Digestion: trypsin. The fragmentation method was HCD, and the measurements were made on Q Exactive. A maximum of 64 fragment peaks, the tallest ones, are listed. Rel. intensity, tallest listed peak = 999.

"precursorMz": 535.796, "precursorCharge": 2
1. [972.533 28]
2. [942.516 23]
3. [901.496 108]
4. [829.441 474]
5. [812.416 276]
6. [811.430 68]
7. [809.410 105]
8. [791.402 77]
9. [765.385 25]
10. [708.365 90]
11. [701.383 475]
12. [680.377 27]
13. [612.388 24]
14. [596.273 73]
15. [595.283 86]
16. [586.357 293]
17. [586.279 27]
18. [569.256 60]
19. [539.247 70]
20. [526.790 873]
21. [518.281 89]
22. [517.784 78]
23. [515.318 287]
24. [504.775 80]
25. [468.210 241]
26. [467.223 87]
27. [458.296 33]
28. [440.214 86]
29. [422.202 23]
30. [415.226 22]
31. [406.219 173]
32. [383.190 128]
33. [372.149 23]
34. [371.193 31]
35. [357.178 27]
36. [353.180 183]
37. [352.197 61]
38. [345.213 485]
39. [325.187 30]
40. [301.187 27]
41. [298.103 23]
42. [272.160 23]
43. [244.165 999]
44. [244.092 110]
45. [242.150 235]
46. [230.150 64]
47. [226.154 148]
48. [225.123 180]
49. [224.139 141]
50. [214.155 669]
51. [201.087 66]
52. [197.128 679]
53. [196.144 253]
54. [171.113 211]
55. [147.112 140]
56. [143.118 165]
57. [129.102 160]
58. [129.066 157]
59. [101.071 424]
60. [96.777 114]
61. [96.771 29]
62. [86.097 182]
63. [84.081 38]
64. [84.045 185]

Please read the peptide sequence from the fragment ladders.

The 2+ precursor ion, m/z 535.796, has neutral mass 1069.577 Da.

y series from the C-terminal end, starting value H2O + H+ (19.018):
y1 147.112: +128.094 = K
y2 244.165: +97.053 = P
y3 345.213: +101.048 = T
y4 458.296: +113.083 = L/I
y5 515.318: +57.022 = G
y6 586.357: +71.039 = A
y7 701.383: +115.026 = D
y8 829.441: +128.058 = Q
y9 942.516: +113.075 = L/I
The last y ion falls 128.07 short of MH+, which corresponds to Q

The peptide assignment is QIQDAGITPK, for which the calculated mass is 1069.577 Da. The ladders do not distinguish L from I.

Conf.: very high
Assignments: Imm-Q-NH3 at 84.045, Imm-K-NH3 at 84.081, Imm-L/I at 86.097, a1 at 101.071, AG internal at 129.066, y1-H2O at 129.102, GI-CO internal at 143.118, y1 at 147.112, GI internal at 171.113, a2 at 214.155, b2-H2O at 224.139, b2-NH3 at 225.123, y2-H2O at 226.154, b2 at 242.150, QD internal at 244.092, y2 at 244.165, GIT internal at 272.160, y3 at 345.213, b3-H2O at 352.197, b3-NH3 at 353.180, IQD internal at 357.178, QDAG internal at 372.149, y8-H2O^2 at 406.219, y8^2 at 415.226, y4 at 458.296, b4-H2O at 467.223, b4-NH3 at 468.210, y5 at 515.318, precursor-H2O^2 at 526.790, b5-NH3 at 539.247, y6 at 586.357, b6-H2O at 595.283, b6-NH3 at 596.273, y7 at 701.383, b7-H2O at 708.365, b8-H2O at 809.410, y8-H2O at 811.430, y8-NH3 at 812.416, y8 at 829.441, y9 at 942.516